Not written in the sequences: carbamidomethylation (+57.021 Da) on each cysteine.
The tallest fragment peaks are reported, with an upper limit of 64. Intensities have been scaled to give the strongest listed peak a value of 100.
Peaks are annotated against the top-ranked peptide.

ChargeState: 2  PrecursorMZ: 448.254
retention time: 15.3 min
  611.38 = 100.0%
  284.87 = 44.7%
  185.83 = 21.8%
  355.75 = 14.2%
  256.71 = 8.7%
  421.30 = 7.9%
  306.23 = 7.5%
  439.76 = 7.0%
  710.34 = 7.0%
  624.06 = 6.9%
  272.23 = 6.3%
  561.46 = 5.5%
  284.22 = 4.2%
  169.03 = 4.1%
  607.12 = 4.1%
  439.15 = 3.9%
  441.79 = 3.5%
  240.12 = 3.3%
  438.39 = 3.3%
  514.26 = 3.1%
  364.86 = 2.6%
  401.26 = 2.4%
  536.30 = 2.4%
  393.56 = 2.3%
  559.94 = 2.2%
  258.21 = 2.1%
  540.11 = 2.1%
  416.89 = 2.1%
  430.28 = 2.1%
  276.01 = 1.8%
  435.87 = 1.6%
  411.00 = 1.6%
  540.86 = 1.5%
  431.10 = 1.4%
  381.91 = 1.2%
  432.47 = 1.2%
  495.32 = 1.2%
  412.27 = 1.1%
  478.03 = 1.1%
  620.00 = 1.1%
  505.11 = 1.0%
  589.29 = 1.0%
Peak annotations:
ion	m/z
b2-NH3	169.03
b2	185.83
y2	272.23
b3	284.87
y5²⁺	306.23
y6²⁺	355.75
y3	401.26
y4	514.26
b6-NH3	607.12
y5	611.38
y6	710.34
Suggested sequence: ANVPIEPR [secure]
Bonds covered: 5 of 7; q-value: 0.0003; Residues the ladder does not order: A1-N2, P7-R8

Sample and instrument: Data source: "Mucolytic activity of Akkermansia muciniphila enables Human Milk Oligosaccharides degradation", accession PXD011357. The sample was obtained from Akkermansia muciniphila ATCC BAA-835. The sample: strain: Muc T (ATCC BAA-835); material: cells; genotype: wild type; medium: basal medium with 0.5% purified mucin; time: 15 h. Proteolysis: trypsin. The fragmentation method was CID, and the measurements were made on LTQ Orbitrap. Fragment tolerance: 0.5 m/z.